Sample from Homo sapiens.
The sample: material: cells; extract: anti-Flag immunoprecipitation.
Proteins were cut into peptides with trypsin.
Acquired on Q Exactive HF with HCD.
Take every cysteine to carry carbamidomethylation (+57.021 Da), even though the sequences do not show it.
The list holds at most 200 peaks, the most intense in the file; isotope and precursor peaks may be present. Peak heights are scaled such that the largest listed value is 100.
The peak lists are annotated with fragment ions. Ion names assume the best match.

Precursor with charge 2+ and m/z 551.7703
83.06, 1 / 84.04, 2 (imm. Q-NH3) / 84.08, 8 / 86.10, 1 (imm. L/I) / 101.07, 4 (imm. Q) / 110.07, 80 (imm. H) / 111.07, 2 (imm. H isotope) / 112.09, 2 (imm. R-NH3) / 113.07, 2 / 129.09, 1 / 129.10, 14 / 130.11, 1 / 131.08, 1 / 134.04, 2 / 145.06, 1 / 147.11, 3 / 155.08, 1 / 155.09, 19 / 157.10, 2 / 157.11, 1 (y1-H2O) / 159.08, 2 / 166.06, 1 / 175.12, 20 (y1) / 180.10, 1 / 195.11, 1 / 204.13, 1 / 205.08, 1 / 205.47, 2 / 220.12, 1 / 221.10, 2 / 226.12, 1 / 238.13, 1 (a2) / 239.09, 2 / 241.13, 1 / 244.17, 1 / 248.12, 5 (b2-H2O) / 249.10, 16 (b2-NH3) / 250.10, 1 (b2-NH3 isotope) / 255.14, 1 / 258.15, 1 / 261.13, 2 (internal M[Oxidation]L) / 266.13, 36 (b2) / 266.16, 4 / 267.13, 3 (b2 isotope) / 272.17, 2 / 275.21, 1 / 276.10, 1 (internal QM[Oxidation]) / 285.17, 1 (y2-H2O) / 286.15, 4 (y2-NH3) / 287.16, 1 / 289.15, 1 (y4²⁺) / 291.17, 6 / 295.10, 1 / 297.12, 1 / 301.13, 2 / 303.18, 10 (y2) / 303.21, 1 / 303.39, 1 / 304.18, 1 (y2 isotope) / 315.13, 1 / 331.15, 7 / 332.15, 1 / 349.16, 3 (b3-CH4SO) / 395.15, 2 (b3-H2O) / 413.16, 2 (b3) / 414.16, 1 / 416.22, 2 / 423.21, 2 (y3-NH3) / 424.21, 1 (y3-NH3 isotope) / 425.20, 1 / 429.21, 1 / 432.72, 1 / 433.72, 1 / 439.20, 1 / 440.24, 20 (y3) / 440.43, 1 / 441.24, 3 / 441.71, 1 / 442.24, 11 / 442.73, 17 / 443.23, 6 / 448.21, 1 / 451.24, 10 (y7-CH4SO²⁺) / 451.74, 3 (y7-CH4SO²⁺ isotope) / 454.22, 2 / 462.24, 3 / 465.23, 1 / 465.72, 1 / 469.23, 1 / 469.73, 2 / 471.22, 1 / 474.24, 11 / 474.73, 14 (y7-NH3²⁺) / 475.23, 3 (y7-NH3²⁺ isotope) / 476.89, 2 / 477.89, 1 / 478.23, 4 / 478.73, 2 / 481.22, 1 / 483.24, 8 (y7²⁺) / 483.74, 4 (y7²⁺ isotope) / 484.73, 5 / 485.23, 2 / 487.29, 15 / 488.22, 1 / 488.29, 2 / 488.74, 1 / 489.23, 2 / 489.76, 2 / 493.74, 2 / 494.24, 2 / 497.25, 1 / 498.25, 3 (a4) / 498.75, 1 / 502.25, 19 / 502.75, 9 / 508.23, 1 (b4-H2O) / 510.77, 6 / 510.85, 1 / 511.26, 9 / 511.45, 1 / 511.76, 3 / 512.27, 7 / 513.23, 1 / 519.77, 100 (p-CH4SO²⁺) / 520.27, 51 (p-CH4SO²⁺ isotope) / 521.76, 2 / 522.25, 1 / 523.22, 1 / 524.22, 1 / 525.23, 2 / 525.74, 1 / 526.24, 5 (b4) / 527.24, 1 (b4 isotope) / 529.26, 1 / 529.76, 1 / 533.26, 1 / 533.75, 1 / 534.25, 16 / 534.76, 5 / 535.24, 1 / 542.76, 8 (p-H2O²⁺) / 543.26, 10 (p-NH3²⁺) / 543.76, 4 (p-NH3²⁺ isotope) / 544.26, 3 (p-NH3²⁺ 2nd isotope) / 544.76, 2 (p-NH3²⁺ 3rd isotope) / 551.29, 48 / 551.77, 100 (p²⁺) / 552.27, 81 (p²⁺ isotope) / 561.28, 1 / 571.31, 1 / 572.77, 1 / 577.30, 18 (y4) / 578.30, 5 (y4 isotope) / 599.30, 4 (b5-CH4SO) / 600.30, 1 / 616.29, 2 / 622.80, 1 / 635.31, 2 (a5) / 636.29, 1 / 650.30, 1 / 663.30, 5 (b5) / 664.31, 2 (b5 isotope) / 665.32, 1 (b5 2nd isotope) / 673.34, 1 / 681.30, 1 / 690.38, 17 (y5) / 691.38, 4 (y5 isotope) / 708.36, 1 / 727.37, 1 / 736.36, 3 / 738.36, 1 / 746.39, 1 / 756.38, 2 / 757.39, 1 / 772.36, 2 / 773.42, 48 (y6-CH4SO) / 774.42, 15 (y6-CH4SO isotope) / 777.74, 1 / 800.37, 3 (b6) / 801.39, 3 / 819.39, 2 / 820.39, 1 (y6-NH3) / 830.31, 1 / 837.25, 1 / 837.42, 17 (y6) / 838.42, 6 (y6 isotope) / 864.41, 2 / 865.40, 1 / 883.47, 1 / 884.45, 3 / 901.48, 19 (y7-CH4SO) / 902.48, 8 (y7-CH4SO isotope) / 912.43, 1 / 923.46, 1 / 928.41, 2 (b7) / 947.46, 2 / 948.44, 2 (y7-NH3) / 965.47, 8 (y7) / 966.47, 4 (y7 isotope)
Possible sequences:
- HQM[Oxidation]LHHQR - 99%
PTMs: oxidation on M3; Formula: C45H71N19O12S; Theoretical neutral mass: 1101.5250 Da; Explained intensity: 67%; Backbone bonds with an ion: 7 of 7; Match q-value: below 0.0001; Taxon: Homo sapiens; Observed mass: 1101.526 Da